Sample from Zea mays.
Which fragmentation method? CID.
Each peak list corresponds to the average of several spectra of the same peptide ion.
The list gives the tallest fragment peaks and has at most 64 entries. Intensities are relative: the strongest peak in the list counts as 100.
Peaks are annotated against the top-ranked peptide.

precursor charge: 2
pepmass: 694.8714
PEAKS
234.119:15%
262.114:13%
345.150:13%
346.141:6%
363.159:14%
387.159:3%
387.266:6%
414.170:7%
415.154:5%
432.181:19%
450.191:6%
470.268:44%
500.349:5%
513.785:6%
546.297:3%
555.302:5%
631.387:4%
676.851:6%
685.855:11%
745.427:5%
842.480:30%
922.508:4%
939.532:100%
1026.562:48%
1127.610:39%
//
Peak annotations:
387.266 → y3 +VIR
500.349 → y4 +I
631.387 → y5 +M
745.427 → y6 +N
842.480 → y7 +P
939.532 → y8 +P
470.268 → y8++
1026.562 → y9 +S
513.785 → y9++
1127.610 → y10 +T
262.114 → b2 +NF
363.159 → b3 +T
450.191 → b4 +S
922.508 → y8-NH3
555.302 → y10-H2O++
345.150 → b3-H2O
432.181 → b4-H2O
234.119 → a2
685.855 → parent-H2O++
Sequence: NFTSPPNMIVIR
Assignment confidence: 0.99
Formula: C62H101N17O17S
Intensity explained: 93%